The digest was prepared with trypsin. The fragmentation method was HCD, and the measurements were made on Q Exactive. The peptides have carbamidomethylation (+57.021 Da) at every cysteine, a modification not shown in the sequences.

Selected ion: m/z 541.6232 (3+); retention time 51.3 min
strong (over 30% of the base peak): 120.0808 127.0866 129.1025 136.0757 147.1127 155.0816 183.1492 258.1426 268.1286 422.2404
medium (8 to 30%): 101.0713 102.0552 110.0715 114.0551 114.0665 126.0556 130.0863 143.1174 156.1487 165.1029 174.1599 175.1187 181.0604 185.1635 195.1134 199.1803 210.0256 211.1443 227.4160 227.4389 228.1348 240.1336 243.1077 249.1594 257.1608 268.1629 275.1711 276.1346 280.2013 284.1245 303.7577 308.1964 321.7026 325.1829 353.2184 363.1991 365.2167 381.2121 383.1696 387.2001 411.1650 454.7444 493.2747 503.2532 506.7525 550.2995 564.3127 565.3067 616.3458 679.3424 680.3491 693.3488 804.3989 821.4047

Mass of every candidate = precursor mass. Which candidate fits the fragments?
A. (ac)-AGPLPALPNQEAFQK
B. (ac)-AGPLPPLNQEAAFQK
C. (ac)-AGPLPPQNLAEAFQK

Option B, (ac)-AGPLPPLNQEAAFQK. b and y ion matches: 7 for A, 10 for B and 8 for C.

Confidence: 99%
Peak annotations: {"101.0713": "immonium Q", "102.0552": "immonium E", "114.0551": "b1", "120.0808": "immonium F", "129.1025": "y1-H2O", "130.0863": "y1-NH3", "147.1127": "y1", "240.1336": "a3", "257.1608": "y2-H2O", "258.1426": "y2-NH3", "268.1286": "b3", "268.1629": "int(GPL)", "275.1711": "y2", "308.1964": "int(PLP)", "353.2184": "a4", "363.1991": "b4-H2O", "365.2167": "int(GPLP)", "381.2121": "b4", "422.2404": "y3", "493.2747": "y4", "550.2995": "int(PPLNQ)", "564.3127": "y5", "679.3424": "int(PPLNQE)", "693.3488": "y6", "821.4047": "y7"}